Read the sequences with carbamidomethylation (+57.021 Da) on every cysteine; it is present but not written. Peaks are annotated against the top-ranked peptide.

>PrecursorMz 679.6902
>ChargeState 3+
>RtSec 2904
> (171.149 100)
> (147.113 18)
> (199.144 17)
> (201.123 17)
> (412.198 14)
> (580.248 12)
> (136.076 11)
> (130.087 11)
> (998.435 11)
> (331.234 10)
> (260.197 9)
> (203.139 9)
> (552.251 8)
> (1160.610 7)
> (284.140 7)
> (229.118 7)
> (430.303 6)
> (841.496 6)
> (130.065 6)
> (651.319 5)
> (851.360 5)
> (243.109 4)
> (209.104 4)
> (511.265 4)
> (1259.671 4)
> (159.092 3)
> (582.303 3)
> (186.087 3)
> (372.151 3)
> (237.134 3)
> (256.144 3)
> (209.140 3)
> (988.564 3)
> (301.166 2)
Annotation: 147.11 -> y1 +K, 260.20 -> y2 +I, 331.23 -> y3 +A, 430.30 -> y4 +V, 841.50 -> y7 +PWQ, 988.56 -> y8 +F, 1160.61 -> y10 +GD, 1259.67 -> y11 +V, 199.14 -> b2 +VV, 130.09 -> y1-NH3, 171.15 -> a2, 186.09 -> int(GQ), 209.10 -> int(AH), 209.14 -> int(HV-CO), 237.13 -> int(HV), 243.11 -> int(GGQ), 256.14 -> int(PW-CO), 284.14 -> int(PW), 372.15 -> int(GGQE), 412.20 -> int(PWQ), 511.27 -> int(PWQV), 582.30 -> int(PWQVA), 159.09 -> imm W
Putative peptide: VVGGQEAHVGDFPWQVAIK
Reliability: confident, 99%
Could also be: nothing close
Modified residues: none
Chemical formula: C94H141N25O26
Monoisotopic mass: 2036.0480 Da
Mass error: +0.4 ppm
Intensity explained: 73%
Bonds covered: 9 of 18
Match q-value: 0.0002
Observed mass: 2036.049 Da
Order not fixed by the main ion series: G3-H8, G10-D11, P13-Q15

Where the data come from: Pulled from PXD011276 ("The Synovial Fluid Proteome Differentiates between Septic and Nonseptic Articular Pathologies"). Sample organism: Equus caballus. The sample: material: synovial fluid; health: healthy; collection: post mortem, abattoir; extract: ProteoMiner low-abundance protein enrichment, on-bead tryptic digest. Proteolysis: trypsin. The data come from Q Exactive.